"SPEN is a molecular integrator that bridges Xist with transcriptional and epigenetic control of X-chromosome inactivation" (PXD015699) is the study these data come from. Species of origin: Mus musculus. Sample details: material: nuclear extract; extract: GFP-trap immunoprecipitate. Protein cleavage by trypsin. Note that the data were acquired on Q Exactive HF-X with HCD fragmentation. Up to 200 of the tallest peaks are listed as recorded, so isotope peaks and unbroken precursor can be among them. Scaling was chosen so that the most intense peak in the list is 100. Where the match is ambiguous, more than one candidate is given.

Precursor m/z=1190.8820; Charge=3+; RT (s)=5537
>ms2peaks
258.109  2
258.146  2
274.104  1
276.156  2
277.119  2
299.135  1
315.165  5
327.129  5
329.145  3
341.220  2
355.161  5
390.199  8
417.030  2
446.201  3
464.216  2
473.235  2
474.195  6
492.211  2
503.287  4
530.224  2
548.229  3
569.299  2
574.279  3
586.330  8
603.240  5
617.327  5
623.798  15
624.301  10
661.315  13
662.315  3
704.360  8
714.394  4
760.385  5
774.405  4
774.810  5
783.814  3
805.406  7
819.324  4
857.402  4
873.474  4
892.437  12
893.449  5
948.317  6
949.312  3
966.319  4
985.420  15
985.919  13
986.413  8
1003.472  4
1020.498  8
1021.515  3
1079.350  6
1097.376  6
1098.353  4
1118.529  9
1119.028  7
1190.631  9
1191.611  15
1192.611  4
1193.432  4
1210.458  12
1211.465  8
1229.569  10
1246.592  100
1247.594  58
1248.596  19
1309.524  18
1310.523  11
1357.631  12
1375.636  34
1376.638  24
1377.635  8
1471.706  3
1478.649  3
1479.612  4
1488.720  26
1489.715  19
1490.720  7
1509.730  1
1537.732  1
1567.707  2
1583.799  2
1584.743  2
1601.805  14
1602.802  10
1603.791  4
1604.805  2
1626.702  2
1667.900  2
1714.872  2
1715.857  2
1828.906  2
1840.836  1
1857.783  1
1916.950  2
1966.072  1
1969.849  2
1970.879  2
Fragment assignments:
y2: 276.156
y3: 390.199
y4: 503.287
y5: 617.327
y6: 704.360
y7: 805.406
y8: 892.437
y9: 1020.498
y11: 1246.592
y11 2+: 623.798
y12: 1375.636
y13: 1488.720
y14: 1601.805
b3: 274.104
b5: 492.211
b10: 1097.376
b11: 1210.458
b12: 1309.524
b19: 1969.849
y2-H2O: 258.146
y9-NH3: 1003.472
y11-NH3: 1229.569
y12-H2O: 1357.631
y13-NH3: 1471.706
y14-H2O: 1583.799
b4-H2O: 327.129
b5-H2O: 474.195
b6-H2O: 603.240
b9-H2O: 948.317
a5: 464.216
int EQ: 258.109
int FE: 277.119
int SNL: 315.165
int NLL: 341.220
int PEQ: 355.161
y11 2+ isotope: 624.301
b9-H2O isotope: 949.312
b11 isotope: 1211.465
y11 isotope: 1247.594
y11 2nd isotope: 1248.596
b12 isotope: 1310.523
y12 isotope: 1376.638
y12 2nd isotope: 1377.635
y13 isotope: 1489.715
y13 2nd isotope: 1490.720
y14 isotope: 1602.802
Potential peptides:
#1 EGSAFEDDDMLVSTSASNLLLEPEQSTSNLNEK (99%)
PTMs: none; Chemical formula: C148H236N38O62S; Calculated mass: 3569.6203 Da; Precursor mass error: +1.1 ppm; Intensity explained: 71%; Protein: Double-strand-break repair protein rad21 homolog (Rad21, Q61550); Residues: 173-205; Species: Mus musculus